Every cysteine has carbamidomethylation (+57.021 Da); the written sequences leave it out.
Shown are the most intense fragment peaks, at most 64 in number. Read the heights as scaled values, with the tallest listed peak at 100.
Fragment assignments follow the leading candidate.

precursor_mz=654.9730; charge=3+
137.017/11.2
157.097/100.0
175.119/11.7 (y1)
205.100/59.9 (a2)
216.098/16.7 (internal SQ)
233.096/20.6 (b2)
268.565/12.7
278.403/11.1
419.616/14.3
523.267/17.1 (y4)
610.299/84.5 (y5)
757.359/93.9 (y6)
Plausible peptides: {"TMSQKEMEQLFSQYGR": 0.90}
Mods: none
Matched intensity: 67%
Bonds covered: 5 of 15
From protein: ELAV-like protein (Elavl3, A0A8I6ATM0)
Protein's organism: Rattus norvegicus
Neutral mass: 1961.897 Da
Residues the ladder does not order: T1-M2, S3-L10, Q13-G15

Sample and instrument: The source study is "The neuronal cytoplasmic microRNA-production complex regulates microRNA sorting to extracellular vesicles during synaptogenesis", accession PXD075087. The biological source of the sample is Rattus norvegicus. The sample: material: primary embryonic neurons; time: 7 days in vitro; treatment: TRBP antibody immunoprecipitation. Protein digestion was performed with trypsin. The peptides were measured on Q Exactive Plus.